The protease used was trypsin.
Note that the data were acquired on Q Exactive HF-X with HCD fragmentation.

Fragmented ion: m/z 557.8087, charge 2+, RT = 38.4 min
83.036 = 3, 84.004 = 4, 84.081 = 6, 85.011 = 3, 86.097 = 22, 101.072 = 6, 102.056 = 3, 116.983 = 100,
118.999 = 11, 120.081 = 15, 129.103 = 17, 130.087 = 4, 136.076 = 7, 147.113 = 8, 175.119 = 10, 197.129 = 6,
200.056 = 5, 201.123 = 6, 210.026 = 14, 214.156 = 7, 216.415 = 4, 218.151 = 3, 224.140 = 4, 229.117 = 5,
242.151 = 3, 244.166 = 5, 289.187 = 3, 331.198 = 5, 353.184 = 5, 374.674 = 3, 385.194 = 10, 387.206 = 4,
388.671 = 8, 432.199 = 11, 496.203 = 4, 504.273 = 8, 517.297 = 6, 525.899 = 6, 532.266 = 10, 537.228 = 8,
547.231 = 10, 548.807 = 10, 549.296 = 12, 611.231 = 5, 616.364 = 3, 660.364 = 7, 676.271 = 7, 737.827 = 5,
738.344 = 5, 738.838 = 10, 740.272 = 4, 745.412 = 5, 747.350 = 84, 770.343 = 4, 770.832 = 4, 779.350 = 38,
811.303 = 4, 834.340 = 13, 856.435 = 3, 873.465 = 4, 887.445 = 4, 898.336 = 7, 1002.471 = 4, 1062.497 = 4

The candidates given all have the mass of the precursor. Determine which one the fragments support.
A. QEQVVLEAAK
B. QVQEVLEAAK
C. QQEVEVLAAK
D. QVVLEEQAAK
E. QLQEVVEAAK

E fits best. In terms of matched b and y ions, the counts are 3 for A, 3 for B, 3 for C, 3 for D and 8 for E.

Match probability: 99%
Peak identities:
- Imm-K-NH3, 84.08
- Imm-L/I, 86.10
- a1+, 101.07
- Imm-E, 102.06
- y1-H2O+, 129.10
- y1-NH3+, 130.09
- y1+, 147.11
- y2-NH3+, 201.12
- a2+, 214.16
- y2+, 218.15
- b2-H2O+, 224.14
- b2+, 242.15
- y3+, 289.19
- b3-NH3+, 353.18
- y5+, 517.30
- precursor-H2O++, 548.81
- precursor-NH3++, 549.30
- y6+, 616.36
- y7+, 745.41
- y8-NH3+, 856.44
- y8+, 873.47